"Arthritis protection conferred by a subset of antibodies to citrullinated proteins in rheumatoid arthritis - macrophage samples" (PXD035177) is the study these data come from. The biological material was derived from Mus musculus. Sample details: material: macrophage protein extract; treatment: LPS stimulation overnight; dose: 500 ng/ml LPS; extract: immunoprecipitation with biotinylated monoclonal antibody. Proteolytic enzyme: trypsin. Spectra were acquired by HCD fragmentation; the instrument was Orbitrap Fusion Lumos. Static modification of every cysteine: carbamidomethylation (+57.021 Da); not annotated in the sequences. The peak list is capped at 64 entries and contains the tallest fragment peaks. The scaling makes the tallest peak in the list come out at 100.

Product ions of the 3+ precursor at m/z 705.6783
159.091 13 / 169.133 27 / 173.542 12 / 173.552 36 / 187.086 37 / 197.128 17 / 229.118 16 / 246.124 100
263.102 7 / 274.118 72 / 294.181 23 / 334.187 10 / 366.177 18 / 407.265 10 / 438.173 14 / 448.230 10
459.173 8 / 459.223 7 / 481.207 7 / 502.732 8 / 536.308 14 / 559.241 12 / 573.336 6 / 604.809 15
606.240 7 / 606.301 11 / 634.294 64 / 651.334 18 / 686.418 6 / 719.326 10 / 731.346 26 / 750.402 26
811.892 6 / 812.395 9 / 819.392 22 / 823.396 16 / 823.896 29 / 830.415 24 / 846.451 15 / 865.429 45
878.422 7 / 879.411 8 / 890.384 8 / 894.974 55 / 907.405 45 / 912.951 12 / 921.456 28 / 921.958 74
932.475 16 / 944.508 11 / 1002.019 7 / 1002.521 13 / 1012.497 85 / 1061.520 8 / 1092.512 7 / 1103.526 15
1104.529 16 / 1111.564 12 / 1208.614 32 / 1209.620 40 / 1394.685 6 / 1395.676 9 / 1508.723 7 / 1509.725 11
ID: SWPVHNGEPVFDVDEIFK, probability 99%
Modifications: none; Molecular formula: C99H139N23O29; Precursor error: +1.0 ppm; Backbone bonds with an ion: 13 of 17; Protein match: E3 ubiquitin-protein ligase RNF213 (Rnf213, E9Q555); Residues: 1009-1026; Neutral mass: 2114.013 Da; Order taken from the database: S1-W2, P3-V4, G7-E8, F17-K18
Fragment ions: Imm-W 159.09, int PV-CO 169.13, int PV 197.13, a2+ 246.12, int FD 263.10, b2+ 274.12, y2+ 294.18, int PVH 334.19, y3+ 407.27, int HNGE 438.17, int PVHN 448.23, int DVDE 459.17, int PVFD 459.22, b9++ 502.73, y4+ 536.31, y10++ 604.81, int PVHNGE 634.29, y5+ 651.33, y6+ 750.40, y14++ 823.40, y14++ M+1 823.90, y7+ 865.43, a8+ 879.41, b8-NH3+ 890.38, b8+ 907.41, y16-NH3++ 912.95, y16++ 921.46, y8+ 1012.50, b10+ 1103.53, b10+ M+1 1104.53, y9+ 1111.56, y10+ 1208.61, y10+ M+1 1209.62, y12+ 1394.69, y13+ 1508.72, y13+ M+1 1509.73